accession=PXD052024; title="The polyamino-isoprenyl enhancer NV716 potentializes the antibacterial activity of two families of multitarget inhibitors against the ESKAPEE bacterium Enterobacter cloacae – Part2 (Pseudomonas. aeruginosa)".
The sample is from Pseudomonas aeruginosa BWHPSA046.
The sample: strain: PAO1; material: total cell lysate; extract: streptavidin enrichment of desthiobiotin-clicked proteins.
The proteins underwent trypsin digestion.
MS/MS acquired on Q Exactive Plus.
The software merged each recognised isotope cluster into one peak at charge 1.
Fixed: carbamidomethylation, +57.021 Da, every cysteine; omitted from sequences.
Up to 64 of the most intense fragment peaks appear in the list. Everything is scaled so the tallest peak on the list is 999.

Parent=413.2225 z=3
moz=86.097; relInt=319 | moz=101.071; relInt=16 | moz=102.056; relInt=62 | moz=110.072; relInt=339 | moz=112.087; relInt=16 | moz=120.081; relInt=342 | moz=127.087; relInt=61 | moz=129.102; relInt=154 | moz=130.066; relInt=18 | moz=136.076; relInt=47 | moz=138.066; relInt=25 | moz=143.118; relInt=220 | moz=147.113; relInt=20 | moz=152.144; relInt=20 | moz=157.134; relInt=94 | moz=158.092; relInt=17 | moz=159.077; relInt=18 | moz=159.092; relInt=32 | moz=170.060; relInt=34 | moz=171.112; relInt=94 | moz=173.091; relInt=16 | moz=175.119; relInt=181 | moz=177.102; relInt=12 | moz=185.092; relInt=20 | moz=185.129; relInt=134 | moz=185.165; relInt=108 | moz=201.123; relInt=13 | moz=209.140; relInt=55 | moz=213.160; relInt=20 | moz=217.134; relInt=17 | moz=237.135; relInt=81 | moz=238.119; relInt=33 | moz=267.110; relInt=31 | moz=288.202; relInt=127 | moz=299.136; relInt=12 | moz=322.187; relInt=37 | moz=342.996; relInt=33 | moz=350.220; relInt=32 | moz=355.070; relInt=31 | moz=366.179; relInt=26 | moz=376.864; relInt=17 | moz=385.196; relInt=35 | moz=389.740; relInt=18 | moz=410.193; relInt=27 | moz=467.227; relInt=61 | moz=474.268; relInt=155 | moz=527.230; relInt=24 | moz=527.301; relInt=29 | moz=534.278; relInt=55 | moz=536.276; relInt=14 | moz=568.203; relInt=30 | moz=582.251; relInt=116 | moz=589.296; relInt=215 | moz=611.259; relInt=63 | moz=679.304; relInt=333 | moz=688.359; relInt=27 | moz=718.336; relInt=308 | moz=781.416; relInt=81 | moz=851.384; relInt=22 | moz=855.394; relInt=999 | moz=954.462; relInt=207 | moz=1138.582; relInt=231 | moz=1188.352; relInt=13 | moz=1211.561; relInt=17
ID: VALVHEDGELR, probability 99%
Chemical formula: C53H88N16O18 | Calculated mass: 1236.6463 Da | Bond coverage: 9 of 10 | Measured neutral mass: 1236.646 Da | Termini: one end was not made by the enzyme | Stretches of unproven order: G8-E9
Ion assignments: imm L/I = 86.097, imm E = 102.056, imm H = 110.072, imm R-NH3 = 112.087, a2 = 143.118, int AL-CO = 157.134, y1-NH3 = 158.092, b2 = 171.112, y1 = 175.119, int AL = 185.129, int LV-CO = 185.165, int VH-CO = 209.140, int LV = 213.160, int VH = 237.135, int HE = 267.110, y2 = 288.202, int LVH = 350.220, int VHE = 366.179, y4 = 474.268, y9^2 = 534.278, y5 = 589.296, y6 = 718.336, y7 = 855.394, y8 = 954.462, y10 = 1138.582